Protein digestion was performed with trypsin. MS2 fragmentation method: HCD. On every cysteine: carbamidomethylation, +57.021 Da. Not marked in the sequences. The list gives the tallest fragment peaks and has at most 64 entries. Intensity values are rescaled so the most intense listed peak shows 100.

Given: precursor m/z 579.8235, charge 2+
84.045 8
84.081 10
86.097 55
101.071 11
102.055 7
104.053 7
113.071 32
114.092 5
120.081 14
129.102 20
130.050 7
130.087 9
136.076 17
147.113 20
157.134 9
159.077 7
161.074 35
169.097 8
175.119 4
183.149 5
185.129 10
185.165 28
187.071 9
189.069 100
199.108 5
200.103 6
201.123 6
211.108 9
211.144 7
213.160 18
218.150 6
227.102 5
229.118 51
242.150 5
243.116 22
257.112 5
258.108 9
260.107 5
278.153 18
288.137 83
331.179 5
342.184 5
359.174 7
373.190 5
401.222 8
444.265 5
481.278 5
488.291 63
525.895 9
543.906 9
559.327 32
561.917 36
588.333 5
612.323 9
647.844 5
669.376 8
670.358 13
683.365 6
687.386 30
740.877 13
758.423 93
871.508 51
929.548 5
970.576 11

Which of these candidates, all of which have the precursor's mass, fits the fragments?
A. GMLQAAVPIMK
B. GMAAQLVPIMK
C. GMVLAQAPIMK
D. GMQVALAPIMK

The answer is GMVLAQAPIMK, option C. Matched b and y ions: 5 for A, 6 for B, 11 for C and 6 for D.

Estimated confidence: 99%
Fragment assignments: 84.045 [Q-NH3 immonium]; 84.081 [K-NH3 immonium]; 86.097 [L/I immonium]; 101.071 [Q immonium]; 104.053 [M immonium]; 129.102 [y1-H2O]; 130.087 [y1-NH3]; 147.113 [y1]; 157.134 [int. LA-CO]; 161.074 [a2]; 169.097 [int. AP]; 183.149 [int. PI-CO]; 185.129 [int. LA]; 185.165 [int. VL-CO]; 189.069 [b2]; 200.103 [int. AQ]; 211.144 [int. PI]; 213.160 [int. VL]; 278.153 [y2]; 288.137 [b3]; 342.184 [int. PIM]; 401.222 [b4]; 488.291 [y4]; 559.327 [y5]; 670.358 [y6-NH3]; 687.386 [y6]; 758.423 [y7]; 871.508 [y8]; 970.576 [y9]